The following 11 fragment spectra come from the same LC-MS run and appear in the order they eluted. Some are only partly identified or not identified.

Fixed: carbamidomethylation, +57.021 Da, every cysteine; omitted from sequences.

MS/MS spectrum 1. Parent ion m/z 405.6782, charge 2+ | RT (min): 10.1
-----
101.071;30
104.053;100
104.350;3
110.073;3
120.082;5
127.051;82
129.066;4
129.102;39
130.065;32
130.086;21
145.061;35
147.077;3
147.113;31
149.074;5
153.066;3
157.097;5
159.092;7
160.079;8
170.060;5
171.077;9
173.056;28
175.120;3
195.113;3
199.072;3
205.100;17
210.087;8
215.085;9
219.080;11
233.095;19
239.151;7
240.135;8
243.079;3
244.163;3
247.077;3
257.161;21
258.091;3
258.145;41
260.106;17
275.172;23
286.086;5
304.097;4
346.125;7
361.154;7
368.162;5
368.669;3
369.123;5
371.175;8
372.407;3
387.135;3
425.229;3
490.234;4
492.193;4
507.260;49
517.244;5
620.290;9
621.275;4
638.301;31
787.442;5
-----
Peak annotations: Imm-Q at 101.071; Imm-M at 104.053; y1-H2O at 129.102; y1-NH3 at 130.086; a2 at 145.061; y1 at 147.113; b2 at 173.056; internal MT-CO at 205.100; internal MT-H2O at 215.085; internal DM-CO at 219.080; internal MT at 233.095; internal DM at 247.077; y2-H2O at 257.161; y2-NH3 at 258.145; internal MQ at 260.106; y2 at 275.172; b3-H2O at 286.086; b3 at 304.097; internal TMQ at 361.154; y6-H2O^2 at 368.162; b4-H2O at 387.135; y4-NH3 at 490.234; internal MTMQ at 492.193; y4 at 507.260; y5-H2O at 620.290; y5-NH3 at 621.275; y5 at 638.301
Peptide matches: {"GDMTMQK": "about even"}
Measured neutral mass: 809.342 Da

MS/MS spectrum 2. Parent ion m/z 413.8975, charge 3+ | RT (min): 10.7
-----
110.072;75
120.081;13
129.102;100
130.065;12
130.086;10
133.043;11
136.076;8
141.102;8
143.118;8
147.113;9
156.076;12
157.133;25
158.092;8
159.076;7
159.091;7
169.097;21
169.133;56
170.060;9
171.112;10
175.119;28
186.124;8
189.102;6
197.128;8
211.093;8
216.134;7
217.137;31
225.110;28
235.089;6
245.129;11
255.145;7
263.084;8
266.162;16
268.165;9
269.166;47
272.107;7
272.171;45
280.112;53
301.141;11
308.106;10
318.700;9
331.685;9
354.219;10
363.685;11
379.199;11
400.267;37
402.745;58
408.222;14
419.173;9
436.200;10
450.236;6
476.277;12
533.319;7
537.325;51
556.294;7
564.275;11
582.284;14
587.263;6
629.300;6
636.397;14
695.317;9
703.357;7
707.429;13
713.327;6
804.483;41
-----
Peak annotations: none
Peptide matches: unassigned
Measured neutral mass: 1238.671 Da

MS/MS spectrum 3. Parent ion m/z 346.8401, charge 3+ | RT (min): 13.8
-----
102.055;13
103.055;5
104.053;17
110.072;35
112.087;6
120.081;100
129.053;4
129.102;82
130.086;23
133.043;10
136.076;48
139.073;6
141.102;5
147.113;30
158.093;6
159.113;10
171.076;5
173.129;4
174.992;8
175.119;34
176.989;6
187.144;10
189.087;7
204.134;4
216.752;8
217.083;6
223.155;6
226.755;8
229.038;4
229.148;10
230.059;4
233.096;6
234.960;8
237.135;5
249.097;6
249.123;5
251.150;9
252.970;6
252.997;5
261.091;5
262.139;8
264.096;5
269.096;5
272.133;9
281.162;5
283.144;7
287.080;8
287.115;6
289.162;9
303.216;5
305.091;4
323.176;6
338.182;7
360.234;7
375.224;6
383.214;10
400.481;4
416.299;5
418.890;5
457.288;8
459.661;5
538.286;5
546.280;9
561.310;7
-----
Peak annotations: none
Peptide matches: none found
Measured neutral mass: 1037.498 Da

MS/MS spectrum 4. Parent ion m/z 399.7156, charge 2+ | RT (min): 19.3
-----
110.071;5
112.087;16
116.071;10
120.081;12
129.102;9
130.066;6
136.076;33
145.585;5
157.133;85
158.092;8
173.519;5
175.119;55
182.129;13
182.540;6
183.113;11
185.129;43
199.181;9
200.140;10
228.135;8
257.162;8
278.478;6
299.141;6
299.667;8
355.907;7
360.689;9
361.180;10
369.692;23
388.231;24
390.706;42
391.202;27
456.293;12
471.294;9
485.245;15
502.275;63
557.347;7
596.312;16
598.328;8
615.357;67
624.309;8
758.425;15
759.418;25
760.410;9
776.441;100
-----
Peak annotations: none
Peptide matches: no peptide assigned
Measured neutral mass: 797.417 Da

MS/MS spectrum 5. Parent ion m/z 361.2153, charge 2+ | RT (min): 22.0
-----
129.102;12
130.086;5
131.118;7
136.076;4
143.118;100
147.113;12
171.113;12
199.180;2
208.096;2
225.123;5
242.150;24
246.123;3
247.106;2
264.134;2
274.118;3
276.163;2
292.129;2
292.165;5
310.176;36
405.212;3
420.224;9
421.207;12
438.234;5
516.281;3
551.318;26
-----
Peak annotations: y1-H2O at 129.102; y1-NH3 at 130.086; Imm-Y at 136.076; a2 at 143.118; y1 at 147.113; b2 at 171.113; b3 at 242.150; y5^2 at 276.163; y2-H2O at 292.165; y2 at 310.176; internal AGLY at 405.212; y5 at 551.318
Peptide matches: {"GIAGLYK": "about even"}
Measured neutral mass: 720.416 Da

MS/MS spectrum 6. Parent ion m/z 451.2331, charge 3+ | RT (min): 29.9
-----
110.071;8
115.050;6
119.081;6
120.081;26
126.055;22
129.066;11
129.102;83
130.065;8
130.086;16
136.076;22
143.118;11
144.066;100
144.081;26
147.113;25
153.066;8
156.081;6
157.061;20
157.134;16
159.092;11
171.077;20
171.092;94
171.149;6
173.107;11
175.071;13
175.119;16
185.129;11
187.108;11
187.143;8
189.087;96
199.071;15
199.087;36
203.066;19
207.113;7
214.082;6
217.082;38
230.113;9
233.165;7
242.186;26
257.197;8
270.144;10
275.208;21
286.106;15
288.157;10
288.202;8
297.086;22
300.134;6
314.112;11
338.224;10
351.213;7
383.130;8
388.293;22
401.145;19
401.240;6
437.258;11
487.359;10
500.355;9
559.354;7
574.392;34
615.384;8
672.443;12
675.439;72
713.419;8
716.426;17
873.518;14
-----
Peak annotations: none
Peptide matches: unidentified
Measured neutral mass: 1350.677 Da

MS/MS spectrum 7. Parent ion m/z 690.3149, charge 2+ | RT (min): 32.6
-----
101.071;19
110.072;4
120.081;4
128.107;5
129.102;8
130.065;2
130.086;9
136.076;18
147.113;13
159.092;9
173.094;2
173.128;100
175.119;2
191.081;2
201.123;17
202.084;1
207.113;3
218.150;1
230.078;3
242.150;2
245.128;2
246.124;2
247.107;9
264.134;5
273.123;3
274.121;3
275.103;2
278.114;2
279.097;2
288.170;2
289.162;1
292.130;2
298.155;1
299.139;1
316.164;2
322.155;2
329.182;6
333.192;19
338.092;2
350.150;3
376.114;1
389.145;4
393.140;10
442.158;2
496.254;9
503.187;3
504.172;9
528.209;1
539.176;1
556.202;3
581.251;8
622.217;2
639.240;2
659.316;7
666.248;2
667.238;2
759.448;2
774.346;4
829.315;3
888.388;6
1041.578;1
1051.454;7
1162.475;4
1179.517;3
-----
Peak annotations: none
Peptide matches: no peptide assigned
Measured neutral mass: 1378.615 Da

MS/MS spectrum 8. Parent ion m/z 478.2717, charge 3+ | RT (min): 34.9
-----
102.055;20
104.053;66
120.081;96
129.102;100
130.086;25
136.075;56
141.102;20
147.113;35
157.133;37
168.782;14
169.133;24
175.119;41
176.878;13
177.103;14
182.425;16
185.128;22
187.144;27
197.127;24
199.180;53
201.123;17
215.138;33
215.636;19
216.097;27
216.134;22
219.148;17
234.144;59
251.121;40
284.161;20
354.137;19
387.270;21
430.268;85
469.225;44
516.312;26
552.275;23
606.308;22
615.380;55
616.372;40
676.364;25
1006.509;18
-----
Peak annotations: none
Peptide matches: unknown
Measured neutral mass: 1431.793 Da

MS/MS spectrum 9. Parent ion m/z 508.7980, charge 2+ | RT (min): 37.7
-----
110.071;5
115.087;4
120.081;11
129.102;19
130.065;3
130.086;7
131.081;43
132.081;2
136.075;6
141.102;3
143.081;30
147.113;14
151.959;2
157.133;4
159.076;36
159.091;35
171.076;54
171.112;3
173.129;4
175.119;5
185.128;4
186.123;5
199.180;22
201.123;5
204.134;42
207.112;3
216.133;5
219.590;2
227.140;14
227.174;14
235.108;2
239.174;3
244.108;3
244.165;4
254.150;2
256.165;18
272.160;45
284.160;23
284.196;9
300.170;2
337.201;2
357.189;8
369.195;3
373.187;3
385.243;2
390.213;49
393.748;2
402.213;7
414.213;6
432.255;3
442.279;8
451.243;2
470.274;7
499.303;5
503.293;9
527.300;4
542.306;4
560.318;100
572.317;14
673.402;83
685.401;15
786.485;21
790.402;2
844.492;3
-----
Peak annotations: none
Peptide matches: unknown
Measured neutral mass: 1015.581 Da

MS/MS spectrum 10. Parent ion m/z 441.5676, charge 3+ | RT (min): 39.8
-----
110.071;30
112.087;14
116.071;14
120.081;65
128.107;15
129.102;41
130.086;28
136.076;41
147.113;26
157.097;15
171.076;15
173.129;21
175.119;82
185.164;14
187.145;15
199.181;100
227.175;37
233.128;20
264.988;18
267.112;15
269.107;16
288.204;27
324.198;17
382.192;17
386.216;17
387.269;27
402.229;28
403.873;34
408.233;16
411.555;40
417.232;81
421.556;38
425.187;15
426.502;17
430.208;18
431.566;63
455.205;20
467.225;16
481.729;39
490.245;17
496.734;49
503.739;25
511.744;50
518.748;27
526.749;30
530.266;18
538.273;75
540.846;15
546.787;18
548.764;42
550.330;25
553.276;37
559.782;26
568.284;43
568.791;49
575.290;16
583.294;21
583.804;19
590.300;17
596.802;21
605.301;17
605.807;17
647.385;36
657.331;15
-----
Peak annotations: none
Peptide matches: not identified
Measured neutral mass: 1321.681 Da

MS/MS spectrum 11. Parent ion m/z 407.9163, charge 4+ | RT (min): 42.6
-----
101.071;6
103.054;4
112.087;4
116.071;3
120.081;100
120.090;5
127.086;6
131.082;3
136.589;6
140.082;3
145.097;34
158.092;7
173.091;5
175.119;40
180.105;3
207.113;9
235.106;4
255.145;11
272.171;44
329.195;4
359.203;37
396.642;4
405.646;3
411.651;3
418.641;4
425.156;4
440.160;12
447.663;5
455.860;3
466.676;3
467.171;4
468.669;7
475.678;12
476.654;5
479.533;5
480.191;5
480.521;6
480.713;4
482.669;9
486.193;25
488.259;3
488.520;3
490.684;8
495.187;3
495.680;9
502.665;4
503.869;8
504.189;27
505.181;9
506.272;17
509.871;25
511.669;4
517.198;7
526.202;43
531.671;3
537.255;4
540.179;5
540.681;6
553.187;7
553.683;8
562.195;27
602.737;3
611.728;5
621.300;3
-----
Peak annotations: none
Peptide matches: unassigned
Measured neutral mass: 1627.636 Da

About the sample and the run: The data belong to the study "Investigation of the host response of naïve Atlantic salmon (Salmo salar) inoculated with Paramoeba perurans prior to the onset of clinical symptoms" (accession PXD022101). The sample comes from Salmo salar. Experimental condition: material: blood serum. The proteins had been digested by trypsin. The peptide ions were fragmented by HCD; the mass spectrometer was Q Exactive.